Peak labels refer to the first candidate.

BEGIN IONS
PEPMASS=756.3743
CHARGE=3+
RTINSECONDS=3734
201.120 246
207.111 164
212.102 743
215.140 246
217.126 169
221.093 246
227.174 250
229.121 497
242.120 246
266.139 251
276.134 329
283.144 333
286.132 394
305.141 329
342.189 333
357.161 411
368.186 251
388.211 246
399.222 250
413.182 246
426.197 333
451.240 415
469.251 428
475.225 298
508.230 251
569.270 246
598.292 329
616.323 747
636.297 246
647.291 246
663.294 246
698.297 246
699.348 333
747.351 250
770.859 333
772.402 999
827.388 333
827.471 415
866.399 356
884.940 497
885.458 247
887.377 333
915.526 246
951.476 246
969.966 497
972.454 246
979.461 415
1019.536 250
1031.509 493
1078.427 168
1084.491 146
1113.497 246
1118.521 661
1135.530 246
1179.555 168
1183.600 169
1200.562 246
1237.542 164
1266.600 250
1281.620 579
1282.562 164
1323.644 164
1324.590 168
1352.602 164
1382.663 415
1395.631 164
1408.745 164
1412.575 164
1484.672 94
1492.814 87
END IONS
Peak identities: 469.251 [y4]; 616.323 [y5 +F]; 772.402 [y7 +GV]; 1031.509 [y9 +C[+57.0215]V]; 1118.521 [y10 +S]; 1281.620 [y11 +Y]; 1382.663 [y12 +T]; 770.859 [y14++ +GT]; 969.966 [y18++]; 885.458 [b10]; 451.240 [y4-H2O]; 212.102 [b3-H2O]; 368.186 [b5-H2O]; 399.222 [GIDL internal]
Suggested sequence: GTAVGIDLGTTYSC[+57.0215]VGVFQHGK
Chance of being right: 90%
Mods: carbamidomethylation on C14; Elemental formula: C99H155N27O32S; Theoretical neutral mass: 2266.1052 Da; Intensity explained: 33%; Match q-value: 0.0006; Order not shown by the fragments: G1-V4, G5-L8, G9-T10, C14-V15, G16-V17, Q19-K22

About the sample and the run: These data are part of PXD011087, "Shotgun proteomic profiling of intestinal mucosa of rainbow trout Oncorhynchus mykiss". The analysed material came from Oncorhynchus mykiss. The sample: material: posterior intestinal mucosa; treatment: Yersinia ruckeri biotype 1 (CSF007-82) bath exposure; time: 3 days post exposure; extract: FASP tryptic digest. The proteins were cleaved with trypsin. The spectra were recorded on TripleTOF 5600.